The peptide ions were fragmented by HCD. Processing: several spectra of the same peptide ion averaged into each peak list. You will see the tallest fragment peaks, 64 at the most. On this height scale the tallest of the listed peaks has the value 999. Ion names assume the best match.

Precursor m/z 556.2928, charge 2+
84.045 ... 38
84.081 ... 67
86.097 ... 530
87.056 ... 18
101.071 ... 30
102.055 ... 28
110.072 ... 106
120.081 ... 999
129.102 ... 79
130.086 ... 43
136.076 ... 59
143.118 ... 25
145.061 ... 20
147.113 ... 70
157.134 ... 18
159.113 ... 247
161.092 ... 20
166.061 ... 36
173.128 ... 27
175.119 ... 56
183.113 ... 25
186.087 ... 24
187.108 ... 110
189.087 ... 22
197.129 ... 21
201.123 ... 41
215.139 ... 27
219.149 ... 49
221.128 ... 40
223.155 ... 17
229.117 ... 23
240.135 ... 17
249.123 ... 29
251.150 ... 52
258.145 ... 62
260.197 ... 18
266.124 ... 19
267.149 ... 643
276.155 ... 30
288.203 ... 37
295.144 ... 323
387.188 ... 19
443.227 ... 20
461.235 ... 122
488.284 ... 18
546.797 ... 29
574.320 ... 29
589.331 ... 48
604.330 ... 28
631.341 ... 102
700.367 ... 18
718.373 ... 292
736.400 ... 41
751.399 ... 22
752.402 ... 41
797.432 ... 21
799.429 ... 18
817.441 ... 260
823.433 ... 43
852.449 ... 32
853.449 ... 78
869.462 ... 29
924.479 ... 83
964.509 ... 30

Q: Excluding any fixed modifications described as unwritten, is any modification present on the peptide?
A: None.

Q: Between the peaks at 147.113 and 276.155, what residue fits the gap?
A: Taking the difference yields 129.042, in agreement with glutamate (E), residue mass 129.043.

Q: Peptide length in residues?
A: The peptide is 10 residues long.

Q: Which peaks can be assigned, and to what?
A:
y1	147.113
y2	276.155
y4	461.235
y5	574.320
y6	631.341
y7	718.373
y8	817.441
y9	964.509
b2	295.144
y1-H2O	129.102
y1-NH3	130.086
y2-H2O	258.145
y3-NH3	387.188
y4-H2O	443.227
y7-H2O	700.367
y8-H2O	799.429
a2	267.149
internal-SG	145.061
internal-VS-CO	159.113
internal-GQ	186.087
internal-VS	187.108
immonium E-H2O	84.045
immonium K-NH3	84.081
immonium L/I	86.097
immonium Q	101.071
immonium E	102.055
immonium F	120.081

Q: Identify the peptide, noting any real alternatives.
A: FFVSGIGQEK (confident)

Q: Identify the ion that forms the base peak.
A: The ion at m/z 120.081 is immonium F, corresponding to the immonium ion of phenylalanine.

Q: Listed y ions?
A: y1, y2, y4, y5, y6, y7, y8 and y9.

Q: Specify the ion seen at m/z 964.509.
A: The identity of the m/z 964.509 peak is y9: the last 9 residues (FVSGIGQEK), charge 1+.